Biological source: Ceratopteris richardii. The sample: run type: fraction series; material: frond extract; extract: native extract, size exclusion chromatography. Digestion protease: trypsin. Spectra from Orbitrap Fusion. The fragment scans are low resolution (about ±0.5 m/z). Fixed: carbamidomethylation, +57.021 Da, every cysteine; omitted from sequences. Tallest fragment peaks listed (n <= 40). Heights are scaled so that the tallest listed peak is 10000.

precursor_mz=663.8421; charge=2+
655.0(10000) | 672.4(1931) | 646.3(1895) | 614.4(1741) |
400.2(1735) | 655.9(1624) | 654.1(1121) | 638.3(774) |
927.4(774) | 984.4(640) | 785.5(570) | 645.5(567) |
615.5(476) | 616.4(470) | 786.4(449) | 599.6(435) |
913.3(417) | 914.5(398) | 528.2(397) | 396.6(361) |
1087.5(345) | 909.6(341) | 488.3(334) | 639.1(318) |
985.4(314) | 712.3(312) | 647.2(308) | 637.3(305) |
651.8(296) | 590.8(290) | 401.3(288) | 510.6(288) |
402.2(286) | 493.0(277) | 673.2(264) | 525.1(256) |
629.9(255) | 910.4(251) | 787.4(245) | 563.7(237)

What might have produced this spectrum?
QDVAQLGSQPQR
Confidence in the match: 99%

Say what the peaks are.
{"y3": 400.2, "y4": 528.2, "y6": 672.4, "y7": 785.5, "y9": 984.4, "b7": 712.3, "b9": 927.4, "b5-NH3": 525.1, "b6-H2O": 637.3, "b6-NH3": 638.3, "parent-H2O++": 655.0, "y3 isotope": 401.3, "b6-NH3 isotope": 639.1, "y6 isotope": 673.2, "y9 isotope": 985.4}

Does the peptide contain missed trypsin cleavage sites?
None present.

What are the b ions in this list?
b7 and b9.

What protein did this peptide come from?
leucine--tRNA ligase (KP509_03G067300, A0A8T2V893), residues 90 to 101.

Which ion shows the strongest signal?
Ion: parent-H2O++. m/z: 655.0. Corresponds to the whole peptide after loss of water.